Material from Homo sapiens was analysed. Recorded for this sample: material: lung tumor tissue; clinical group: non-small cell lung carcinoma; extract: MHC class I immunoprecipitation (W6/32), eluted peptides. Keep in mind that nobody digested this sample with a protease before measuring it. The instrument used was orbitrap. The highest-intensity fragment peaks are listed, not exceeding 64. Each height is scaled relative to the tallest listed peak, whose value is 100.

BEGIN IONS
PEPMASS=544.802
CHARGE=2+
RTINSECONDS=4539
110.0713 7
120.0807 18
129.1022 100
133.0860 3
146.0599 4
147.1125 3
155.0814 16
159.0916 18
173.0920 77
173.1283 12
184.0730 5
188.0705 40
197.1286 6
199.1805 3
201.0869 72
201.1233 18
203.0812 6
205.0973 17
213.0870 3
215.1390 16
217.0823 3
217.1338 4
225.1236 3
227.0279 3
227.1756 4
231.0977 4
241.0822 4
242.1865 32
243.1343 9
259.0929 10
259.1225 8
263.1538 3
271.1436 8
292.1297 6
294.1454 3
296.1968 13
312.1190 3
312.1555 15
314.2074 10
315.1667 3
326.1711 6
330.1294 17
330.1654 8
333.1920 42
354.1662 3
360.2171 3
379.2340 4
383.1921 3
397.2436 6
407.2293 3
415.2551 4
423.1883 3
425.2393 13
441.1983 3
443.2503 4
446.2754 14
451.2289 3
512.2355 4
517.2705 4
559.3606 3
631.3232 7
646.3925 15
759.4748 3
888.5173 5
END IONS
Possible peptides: {"AEELSILKW": "99%"}
Modified residues: none
Intensity explained: 44%
Protein's organism: Homo sapiens
Residues whose order the peaks leave open: A1-E2
Peak annotations: 205.0973 y1, 333.1920 y2, 446.2754 y3, 559.3606 y4, 646.3925 y5, 759.4748 y6, 888.5173 y7, 201.0869 b2, 330.1294 b3, 312.1190 b3-H2O, 512.2355 b5-H2O, 173.0920 a2, 296.1968 internal-LSI-H2O, 312.1555 internal-ELS-H2O, 314.2074 internal-LSI, 330.1654 internal-ELS, 443.2503 internal-ELSI, 159.0916 Imm-W